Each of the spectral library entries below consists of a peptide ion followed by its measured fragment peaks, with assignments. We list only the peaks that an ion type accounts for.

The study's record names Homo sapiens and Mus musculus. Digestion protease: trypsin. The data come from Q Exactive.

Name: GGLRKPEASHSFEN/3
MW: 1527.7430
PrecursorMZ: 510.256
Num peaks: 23
110.071 37 immonium H
120.081 100 immonium F
133.061 97 y(1)
207.112 20 int(SF-28)
225.097 14 int(SH)
235.107 12 int(SF)
244.092 33 y(2)-18
249.124 7 int(FE-28)
262.103 8 y(2)
277.118 12 int(FE)
384.235 9 b(4)
504.578 13 parent-17^3
508.277 13 b(10)-18^2
512.329 15 b(5)
517.280 93 b(10)^2
551.790 74 b(11)-18^2
560.796 97 b(11)^2
625.323 27 b(12)-18^2
634.329 27 b(12)^2
689.847 8 b(13)-18^2
690.340 11 b(13)-17^2
698.853 29 b(13)^2
896.489 8 b(9)
Probability correct: 0.99

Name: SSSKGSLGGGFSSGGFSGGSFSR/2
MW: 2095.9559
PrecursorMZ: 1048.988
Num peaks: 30
175.118 16 y(1)
198.123 14 int(SK-18)
216.133 36 int(SK)
244.091 11 b(3)-18
262.149 7 y(2)
390.195 12 b(4)
429.205 19 b(5)-18
447.214 12 b(5)
534.247 25 b(6)
610.283 17 y(6)
629.322 16 b(7)-18
647.328 19 b(7)
697.319 18 y(7)
761.370 8 b(9)
901.404 8 y(9)
918.438 32 y(20)^2
958.422 28 y(10)
961.939 20 b(22)^2
1039.988 34 parent-18^2
1040.470 36 parent-17^2
1045.456 14 y(11)
1132.495 29 y(12)
1279.551 16 y(13)
1336.571 21 y(14)
1393.626 36 y(15)
1450.633 100 y(16)
1563.706 31 y(17)
1650.729 25 y(18)
1689.728 10 y(19)-18
1707.774 66 y(19)
Probability correct: 0.99